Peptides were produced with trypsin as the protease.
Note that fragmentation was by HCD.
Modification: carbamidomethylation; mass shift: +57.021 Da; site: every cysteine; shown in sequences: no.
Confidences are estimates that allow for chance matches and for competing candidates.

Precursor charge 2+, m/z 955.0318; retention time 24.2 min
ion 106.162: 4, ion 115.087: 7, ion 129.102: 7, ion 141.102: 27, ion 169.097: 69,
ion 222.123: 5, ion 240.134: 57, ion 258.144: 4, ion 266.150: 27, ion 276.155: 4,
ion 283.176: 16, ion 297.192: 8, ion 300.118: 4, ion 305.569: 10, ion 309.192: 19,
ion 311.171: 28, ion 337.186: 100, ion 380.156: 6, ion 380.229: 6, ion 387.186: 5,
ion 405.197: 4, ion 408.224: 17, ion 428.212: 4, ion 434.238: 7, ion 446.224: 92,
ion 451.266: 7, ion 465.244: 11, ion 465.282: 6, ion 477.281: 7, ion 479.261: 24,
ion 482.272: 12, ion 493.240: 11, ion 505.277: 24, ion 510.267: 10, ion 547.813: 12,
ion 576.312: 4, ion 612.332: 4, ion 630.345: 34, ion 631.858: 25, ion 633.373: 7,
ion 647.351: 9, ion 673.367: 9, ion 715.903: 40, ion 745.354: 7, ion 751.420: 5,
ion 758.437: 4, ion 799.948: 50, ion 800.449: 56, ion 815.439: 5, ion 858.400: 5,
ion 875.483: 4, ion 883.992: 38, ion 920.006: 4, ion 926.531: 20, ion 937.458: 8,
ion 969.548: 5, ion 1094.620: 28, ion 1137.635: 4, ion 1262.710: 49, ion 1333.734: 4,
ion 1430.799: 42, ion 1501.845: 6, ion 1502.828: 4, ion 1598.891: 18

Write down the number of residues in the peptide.
20 residues in total.

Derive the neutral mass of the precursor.
Result 1908.049 Da; calc: (m/z − 1.00728) × 2.

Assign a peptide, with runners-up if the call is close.
1) AAPAPAPAPAPAPAKPKEEK (confidence 99%)

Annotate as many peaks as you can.
115.09: a2
129.10: y1-H2O
141.10: internal AP-CO
169.10: internal AP
222.12: b3-H2O
240.13: b3
258.14: y2-H2O
266.15: internal PAP
276.16: y2
283.18: a4
297.19: internal PAK
311.17: b4
337.19: internal APAP
380.23: a5
387.19: y3-H2O
405.20: y3
408.22: b5
434.24: internal PAPAP
451.27: a6
465.28: internal PAPAK
479.26: b6
505.28: internal PAPAPA
547.81: y10^2
576.31: b7
612.33: y5-H2O
630.35: y5
631.86: y12^2
647.35: b8
715.90: y14^2
751.42: y15^2
758.44: y6
799.95: y16^2
800.45: y16^2 13C
815.44: b10
875.48: y18-NH3^2
883.99: y18^2
926.53: y8
1094.62: y10
1262.71: y12
1333.73: y13
1430.80: y14
1501.85: y15
1598.89: y16